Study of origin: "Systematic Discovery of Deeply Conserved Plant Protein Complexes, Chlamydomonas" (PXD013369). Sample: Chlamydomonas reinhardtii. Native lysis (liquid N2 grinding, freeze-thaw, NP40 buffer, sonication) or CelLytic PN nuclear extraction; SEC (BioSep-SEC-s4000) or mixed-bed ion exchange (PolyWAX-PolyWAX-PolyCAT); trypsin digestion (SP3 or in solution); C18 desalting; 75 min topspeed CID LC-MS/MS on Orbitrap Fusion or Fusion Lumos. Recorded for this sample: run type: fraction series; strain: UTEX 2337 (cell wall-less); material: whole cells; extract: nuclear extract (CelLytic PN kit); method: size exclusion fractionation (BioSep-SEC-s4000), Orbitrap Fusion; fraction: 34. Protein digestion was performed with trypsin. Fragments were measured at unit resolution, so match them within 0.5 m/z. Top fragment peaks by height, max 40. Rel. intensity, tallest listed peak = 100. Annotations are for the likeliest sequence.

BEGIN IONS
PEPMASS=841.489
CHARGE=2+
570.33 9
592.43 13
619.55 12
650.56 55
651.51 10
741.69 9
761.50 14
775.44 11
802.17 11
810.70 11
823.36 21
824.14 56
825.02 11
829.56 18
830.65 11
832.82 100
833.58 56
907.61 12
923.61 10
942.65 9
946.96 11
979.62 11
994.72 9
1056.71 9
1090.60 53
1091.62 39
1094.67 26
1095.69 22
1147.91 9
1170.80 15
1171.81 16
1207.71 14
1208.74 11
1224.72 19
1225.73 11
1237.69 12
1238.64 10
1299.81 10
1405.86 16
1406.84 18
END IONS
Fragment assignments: 829.56 (y8), 942.65 (y9), 1170.80 (y11), 907.61 (b9-NH3), 1405.86 (b14-NH3), 832.82 (parent-H2O 2+), 830.65 (y8 M+1)
First choice: QAAIKDLLAQLAADIK
Probability: 0.90
Also possible: n/a
Mods: none
Molecular formula: C75H132N20O23
Source protein: Plastid lipid-associated protein/fibrillin conserved domain-containing protein (CHLRE_07g325736v5, A0A2K3DJF7)
Location: 425-440
Protein's organism: Chlamydomonas reinhardtii
Measured neutral mass: 1680.963 Da